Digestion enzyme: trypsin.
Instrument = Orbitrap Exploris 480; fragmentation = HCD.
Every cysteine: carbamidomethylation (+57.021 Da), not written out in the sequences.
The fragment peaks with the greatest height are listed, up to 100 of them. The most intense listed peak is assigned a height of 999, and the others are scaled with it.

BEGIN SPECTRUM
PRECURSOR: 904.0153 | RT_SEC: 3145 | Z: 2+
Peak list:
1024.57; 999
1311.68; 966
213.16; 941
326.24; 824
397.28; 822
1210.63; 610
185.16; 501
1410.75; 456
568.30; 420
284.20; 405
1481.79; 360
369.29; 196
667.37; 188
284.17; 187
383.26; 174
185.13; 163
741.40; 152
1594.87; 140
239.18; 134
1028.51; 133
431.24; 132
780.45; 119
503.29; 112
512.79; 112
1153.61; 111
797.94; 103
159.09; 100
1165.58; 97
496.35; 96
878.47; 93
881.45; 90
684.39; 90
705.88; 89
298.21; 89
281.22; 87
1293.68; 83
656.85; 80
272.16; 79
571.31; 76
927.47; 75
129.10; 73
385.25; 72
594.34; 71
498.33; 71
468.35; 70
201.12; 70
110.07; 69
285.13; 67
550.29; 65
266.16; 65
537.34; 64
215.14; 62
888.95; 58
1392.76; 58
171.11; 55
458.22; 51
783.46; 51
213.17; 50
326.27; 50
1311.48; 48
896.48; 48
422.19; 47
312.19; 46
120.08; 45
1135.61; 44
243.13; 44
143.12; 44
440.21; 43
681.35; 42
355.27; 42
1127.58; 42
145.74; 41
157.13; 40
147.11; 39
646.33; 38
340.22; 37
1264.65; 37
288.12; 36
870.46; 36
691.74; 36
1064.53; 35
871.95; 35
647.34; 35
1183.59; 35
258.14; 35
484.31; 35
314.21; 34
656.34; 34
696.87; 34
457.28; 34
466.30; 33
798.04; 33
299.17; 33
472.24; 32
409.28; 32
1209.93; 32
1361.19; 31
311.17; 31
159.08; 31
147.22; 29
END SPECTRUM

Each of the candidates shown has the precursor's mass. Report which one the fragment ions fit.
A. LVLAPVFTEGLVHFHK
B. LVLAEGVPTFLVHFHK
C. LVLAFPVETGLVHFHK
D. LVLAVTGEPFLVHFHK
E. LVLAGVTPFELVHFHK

D
b and y ions matched in the spectrum: 15 for A, 15 for B, 15 for C, 23 for D and 16 for E.

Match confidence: 0.99
Fragment matches: {"147.11": "y1", "284.17": "y2", "431.24": "y3", "568.30": "y4", "667.37": "y5", "780.45": "y6", "1024.57": "y8", "512.79": "y8²⁺", "1153.61": "y9", "1210.63": "y10", "1311.68": "y11", "656.34": "y11²⁺", "1410.75": "y12", "705.88": "y12²⁺", "1481.79": "y13", "741.40": "y13²⁺", "1594.87": "y14", "797.94": "y14²⁺", "213.16": "b2", "326.24": "b3", "397.28": "b4", "496.35": "b5", "783.46": "b8", "129.10": "y1-H2O", "266.16": "y2-H2O", "550.29": "y4-H2O", "1135.61": "y9-H2O", "1293.68": "y11-H2O", "647.34": "y11-H2O²⁺", "696.87": "y12-H2O²⁺", "185.16": "a2", "369.29": "a4", "468.35": "a5", "143.12": "internal AV-CO", "157.13": "internal LA-CO", "159.08": "internal TG", "171.11": "internal AV", "185.13": "internal LA", "201.12": "internal VT", "258.14": "internal VTG", "272.16": "internal AVT", "284.20": "internal VLA", "285.13": "internal HF", "288.12": "internal TGE", "383.26": "internal VLAV", "385.25": "internal LAVT", "422.19": "internal HFH", "457.28": "internal PFLV", "594.34": "internal PFLVH", "110.07": "imm H", "120.08": "imm F"}